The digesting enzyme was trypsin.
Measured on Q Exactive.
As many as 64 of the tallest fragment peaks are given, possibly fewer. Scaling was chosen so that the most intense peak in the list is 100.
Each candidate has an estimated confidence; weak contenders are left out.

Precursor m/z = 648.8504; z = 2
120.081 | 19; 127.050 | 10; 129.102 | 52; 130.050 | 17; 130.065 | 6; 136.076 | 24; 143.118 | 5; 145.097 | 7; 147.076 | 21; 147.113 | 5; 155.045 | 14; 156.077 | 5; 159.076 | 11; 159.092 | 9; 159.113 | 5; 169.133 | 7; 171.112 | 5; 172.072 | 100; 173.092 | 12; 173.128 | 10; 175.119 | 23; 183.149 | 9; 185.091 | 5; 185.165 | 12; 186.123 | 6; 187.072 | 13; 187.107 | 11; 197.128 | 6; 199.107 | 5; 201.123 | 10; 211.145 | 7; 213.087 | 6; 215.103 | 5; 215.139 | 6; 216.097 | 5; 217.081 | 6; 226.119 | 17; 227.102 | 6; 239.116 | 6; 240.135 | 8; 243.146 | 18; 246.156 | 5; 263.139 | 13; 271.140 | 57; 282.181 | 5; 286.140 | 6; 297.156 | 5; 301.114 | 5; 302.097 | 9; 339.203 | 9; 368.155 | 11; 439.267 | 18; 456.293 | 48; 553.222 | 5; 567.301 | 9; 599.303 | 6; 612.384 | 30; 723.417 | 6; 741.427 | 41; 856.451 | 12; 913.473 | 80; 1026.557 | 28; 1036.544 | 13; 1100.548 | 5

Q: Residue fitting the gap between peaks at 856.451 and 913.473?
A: The two peaks differ by 57.022; this matches glycine (G), residue mass 57.021.

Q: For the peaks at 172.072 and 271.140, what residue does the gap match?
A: gap=99.068; residue=valine (V); residue mass=99.068

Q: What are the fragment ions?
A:
ion	m/z
y1	175.119
y2	246.156
y4	456.293
y6	612.384
y7	741.427
y8	856.451
y9	913.473
y10	1026.557
b2	172.072
b3	271.140
y4-NH3	439.267
y7-H2O	723.417
b2-NH3	155.045
a3	243.146
int IG-CO	143.118
int EG-CO	159.076
int VP-CO	169.133
int IG	171.112
int PI-CO	183.149
int EG	187.072
int VP	197.128
int PI	211.145
int PIA	282.181
int IGD	286.140
int GDE	302.097

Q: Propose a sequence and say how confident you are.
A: GNVIGDEGVPIAR 0.99